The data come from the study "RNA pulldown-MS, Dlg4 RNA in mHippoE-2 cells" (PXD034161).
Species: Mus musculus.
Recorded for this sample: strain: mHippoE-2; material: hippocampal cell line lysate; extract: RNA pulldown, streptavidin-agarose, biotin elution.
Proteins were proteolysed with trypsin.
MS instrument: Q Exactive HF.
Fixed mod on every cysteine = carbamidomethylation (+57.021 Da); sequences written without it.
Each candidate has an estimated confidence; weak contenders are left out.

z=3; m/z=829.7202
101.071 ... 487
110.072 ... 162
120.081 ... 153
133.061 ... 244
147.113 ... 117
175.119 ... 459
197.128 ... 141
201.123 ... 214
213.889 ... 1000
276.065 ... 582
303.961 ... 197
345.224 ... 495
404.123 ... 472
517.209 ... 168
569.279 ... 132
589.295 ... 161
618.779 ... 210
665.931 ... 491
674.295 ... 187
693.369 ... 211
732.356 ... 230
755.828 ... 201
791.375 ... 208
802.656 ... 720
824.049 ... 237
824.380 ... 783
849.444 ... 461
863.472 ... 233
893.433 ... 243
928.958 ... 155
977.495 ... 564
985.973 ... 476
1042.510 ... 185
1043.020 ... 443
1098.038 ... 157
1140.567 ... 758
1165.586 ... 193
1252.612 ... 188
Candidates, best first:
1. DCQLNAHKDHQYQFLEDAVR | 99%
Modifications: only the fixed ones; Chemical formula: C106H159N33O35S; Theoretical neutral mass: 2486.1397 Da; Matched intensity: 58%; Source protein: Transcription intermediary factor 1-beta (Trim28, Q62318); Organism: Mus musculus; Order not shown by the fragments: H7-Q11, F14-L15, E16-D17, A18-V19
Marked peaks:
101.071	immonium Q
110.072	immonium H
120.081	immonium F
175.119	y1+
276.065	b2+
345.224	y3+
404.123	b3+
517.209	b4+
589.295	y5+
674.295	b11++
755.828	b12++
791.375	y19+++
824.049	prec-NH3+++
849.444	y7+
893.433	y14++
928.958	y15++
977.495	y8+
985.973	y16++
1042.510	y17++
1043.020	y17++ isotope
1098.038	y18-NH3++
1140.567	y9+